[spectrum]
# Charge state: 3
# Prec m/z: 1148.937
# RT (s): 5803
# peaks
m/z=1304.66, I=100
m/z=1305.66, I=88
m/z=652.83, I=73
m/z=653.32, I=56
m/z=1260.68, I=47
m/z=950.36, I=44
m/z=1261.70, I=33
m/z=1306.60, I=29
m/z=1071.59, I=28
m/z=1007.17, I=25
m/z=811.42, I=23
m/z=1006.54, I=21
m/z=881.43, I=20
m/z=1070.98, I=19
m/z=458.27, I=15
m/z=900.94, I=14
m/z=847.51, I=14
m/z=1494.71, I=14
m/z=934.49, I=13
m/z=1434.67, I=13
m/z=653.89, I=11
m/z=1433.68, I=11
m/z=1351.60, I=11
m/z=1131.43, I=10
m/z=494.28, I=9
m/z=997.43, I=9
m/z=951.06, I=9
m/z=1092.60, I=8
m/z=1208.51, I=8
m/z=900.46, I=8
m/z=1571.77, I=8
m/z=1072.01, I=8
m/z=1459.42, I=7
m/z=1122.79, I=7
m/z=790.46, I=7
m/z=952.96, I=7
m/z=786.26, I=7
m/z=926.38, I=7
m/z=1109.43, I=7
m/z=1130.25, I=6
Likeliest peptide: (+304.21)-WVTVGSPTQPDVDIVLEPPLADPNAAPADR
Confidence: 90%
Lower-ranked matches: -
Matched intensity: 65%
Annotated peaks: 458.27 y4+; 652.83 y13++; 790.46 b4+; 811.42 y8+; 847.51 b5+; 900.46 b14++; 926.38 y9+; 934.49 b6+; 950.36 b15++; 997.43 y10+; 1006.54 b16++; 1070.98 b17++; 1260.68 b9+; 1261.70 b9+ 13C; 1304.66 y13+; 1305.66 y13+ 13C; 1433.68 y14+; 1494.71 b26++; 1571.77 b12+

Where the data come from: The sample was prepared from Streptomyces formicae. Experimental condition: material: whole-cell biomass; medium: SFM agar; time: 5 days growth. Digestion was done with trypsin. The spectra come from Orbitrap Eclipse, and fragmentation was by CID. Fragment m/z values are accurate only to about 0.5.